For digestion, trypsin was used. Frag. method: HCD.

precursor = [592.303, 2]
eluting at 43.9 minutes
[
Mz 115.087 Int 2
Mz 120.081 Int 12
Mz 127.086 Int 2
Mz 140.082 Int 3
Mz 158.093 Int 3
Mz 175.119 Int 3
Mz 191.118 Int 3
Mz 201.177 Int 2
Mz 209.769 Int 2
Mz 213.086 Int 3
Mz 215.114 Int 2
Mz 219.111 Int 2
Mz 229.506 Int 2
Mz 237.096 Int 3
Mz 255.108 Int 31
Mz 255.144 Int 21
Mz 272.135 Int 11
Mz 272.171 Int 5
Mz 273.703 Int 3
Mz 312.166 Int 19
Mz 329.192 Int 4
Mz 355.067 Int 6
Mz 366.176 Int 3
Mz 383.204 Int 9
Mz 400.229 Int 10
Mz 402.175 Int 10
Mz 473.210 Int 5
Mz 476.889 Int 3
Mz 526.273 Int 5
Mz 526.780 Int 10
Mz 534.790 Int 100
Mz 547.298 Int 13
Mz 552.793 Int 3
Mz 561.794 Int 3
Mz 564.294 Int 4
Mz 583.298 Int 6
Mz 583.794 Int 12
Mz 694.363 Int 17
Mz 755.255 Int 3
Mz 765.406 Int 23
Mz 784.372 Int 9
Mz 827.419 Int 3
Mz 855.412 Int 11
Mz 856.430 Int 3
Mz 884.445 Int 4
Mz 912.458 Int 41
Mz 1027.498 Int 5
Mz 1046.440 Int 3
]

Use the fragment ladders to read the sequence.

The precursor m/z of 592.303 at charge 2+ translates to a neutral mass of 1182.591 Da.

Series: y; read from: C-terminus; start: water plus a proton (19.018):
y1 175.119: +156.101 = R
y2 272.171: +97.052 = P
y3 329.192: +57.021 = G
y4 400.229: +71.037 = A
y5 547.298: +147.069 = F
y6 694.363: +147.065 = F
y7 765.406: +71.043 = A
MH+ - last y ion: 418.19 = a stretch of undetermined residues

We read the b series from the N-terminus, starting from a proton (1.007):
b2 272.135: +271.128 = a gap, perhaps D + R
b? 784.372: +512.237 = a stretch of undetermined residues
b? 855.412: +71.040 = A
Delta mass, final b ion to full peptide (MH+ minus water): 310.18 = a stretch of undetermined residues

b 272.135 plus y 765.406 differs from the neutral mass plus two protons by 147.07 = F

Sequence with mass gaps: <271.128>FAFFAGPR.

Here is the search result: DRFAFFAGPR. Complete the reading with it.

The gap of 271.128 is DR, calculated 271.128.
Its calculated mass is 1182.593 Da, and the precursor gives 1182.591.

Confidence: 0.99
Assignments: 175.12 -> y1, 272.17 -> y2, 329.19 -> y3, 400.23 -> y4, 547.30 -> y5, 694.36 -> y6, 765.41 -> y7, 383.20 -> y7(2+), 534.79 -> y9(2+), 272.14 -> b2, 784.37 -> b6, 855.41 -> b7, 158.09 -> y1-NH3, 255.14 -> y2-NH3, 312.17 -> y3-NH3, 526.27 -> y9-NH3(2+), 255.11 -> b2-NH3, 402.18 -> b3-NH3, 473.21 -> b4-NH3, 827.42 -> a7, 583.30 -> precursor-H2O(2+), 583.79 -> precursor-NH3(2+), 191.12 -> int FA-CO, 219.11 -> int FA, 120.08 -> imm F